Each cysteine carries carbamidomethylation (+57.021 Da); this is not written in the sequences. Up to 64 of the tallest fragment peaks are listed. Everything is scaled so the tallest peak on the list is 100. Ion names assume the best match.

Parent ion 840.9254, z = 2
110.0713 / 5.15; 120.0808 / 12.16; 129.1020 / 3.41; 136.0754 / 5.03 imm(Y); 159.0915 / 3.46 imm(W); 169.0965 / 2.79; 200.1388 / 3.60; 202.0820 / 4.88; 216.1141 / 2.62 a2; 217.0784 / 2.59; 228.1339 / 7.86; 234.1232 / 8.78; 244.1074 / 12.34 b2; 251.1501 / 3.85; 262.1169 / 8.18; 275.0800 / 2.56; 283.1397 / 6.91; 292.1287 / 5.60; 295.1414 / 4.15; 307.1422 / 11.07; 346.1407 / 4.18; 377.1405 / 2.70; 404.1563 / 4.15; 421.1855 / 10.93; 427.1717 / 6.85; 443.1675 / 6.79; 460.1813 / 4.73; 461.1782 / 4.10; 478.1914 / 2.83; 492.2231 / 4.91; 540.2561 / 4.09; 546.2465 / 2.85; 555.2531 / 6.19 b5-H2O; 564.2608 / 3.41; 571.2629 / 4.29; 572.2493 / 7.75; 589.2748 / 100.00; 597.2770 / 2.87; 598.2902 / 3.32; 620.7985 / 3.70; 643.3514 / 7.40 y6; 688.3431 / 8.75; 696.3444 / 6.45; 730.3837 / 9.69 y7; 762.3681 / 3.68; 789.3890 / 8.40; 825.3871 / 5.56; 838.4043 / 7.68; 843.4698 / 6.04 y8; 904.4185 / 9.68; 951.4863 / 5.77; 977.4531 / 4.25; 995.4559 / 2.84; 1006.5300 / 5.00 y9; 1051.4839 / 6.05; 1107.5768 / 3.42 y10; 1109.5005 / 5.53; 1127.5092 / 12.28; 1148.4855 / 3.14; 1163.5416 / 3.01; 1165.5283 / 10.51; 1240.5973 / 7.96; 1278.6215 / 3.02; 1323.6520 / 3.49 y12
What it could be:
#1 GWLDTTYLSPSGNLR at M+1 (confidence 90%)
Mods: none
Calculated mass: 1678.8315 Da
Backbone bonds with an ion: 7 of 14
Residues the ladder does not order: G1-W2, D4-T5, P10-R15

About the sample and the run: The origin of the sample is Arabidopsis thaliana. Conditions of this sample: material: anthers; time: flower stage 12-15; genotype: QQS overexpression (35S:QQS-GFP); extract: anti-GFP immunoprecipitation. Protease used: trypsin. These are HCD spectra acquired on LTQ.